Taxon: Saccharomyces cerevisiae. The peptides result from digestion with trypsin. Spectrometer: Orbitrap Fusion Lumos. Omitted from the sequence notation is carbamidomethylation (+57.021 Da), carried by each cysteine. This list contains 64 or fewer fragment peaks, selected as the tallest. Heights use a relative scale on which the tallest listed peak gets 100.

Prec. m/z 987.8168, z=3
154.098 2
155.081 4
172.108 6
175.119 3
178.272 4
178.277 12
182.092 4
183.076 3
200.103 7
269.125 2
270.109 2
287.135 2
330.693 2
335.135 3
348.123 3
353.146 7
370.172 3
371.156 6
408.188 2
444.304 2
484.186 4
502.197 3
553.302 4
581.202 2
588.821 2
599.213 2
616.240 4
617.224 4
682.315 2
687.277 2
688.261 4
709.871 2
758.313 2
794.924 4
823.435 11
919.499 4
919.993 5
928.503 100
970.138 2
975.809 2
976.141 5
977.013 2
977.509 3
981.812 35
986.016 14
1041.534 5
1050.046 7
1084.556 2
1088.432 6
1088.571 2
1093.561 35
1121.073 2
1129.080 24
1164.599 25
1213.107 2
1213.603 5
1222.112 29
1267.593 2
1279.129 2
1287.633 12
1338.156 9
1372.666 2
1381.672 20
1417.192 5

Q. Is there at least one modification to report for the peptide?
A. No modifications to list.

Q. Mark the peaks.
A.
175.119: y1
444.304: y3
330.693: y5++
553.302: y10++
588.821: y11++
709.871: y13++
794.924: y15++
823.435: y16++
928.503: y18++
986.016: y19++
1050.046: y20++
1093.561: y21++
1129.080: y22++
1164.599: y23++
1222.112: y24++
1287.633: y25++
1338.156: y26++
1381.672: y27++
1417.192: y28++
200.103: b2
287.135: b3
1088.571: y10-NH3
919.499: y18-H2O++
919.993: y18-NH3++
977.013: y19-H2O++
977.509: y19-NH3++
1041.534: y20-NH3++
1084.556: y21-H2O++
1213.107: y24-H2O++
1213.603: y24-NH3++
1279.129: y25-NH3++
1372.666: y27-H2O++
182.092: b2-H2O
183.076: b2-NH3
269.125: b3-H2O
270.109: b3-NH3
370.172: b4-H2O
371.156: b4-NH3
502.197: b5-NH3
616.240: b6-H2O
617.224: b6-NH3
687.277: b7-H2O
688.261: b7-NH3
758.313: b8-H2O
1088.432: b11-H2O
172.108: a2
981.812: precursor-H2O+++
348.123: int TMD

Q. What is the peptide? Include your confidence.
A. {"QASTMDAASQDPIGGLNQASGTSLSEIRR": "very strong, 99%"}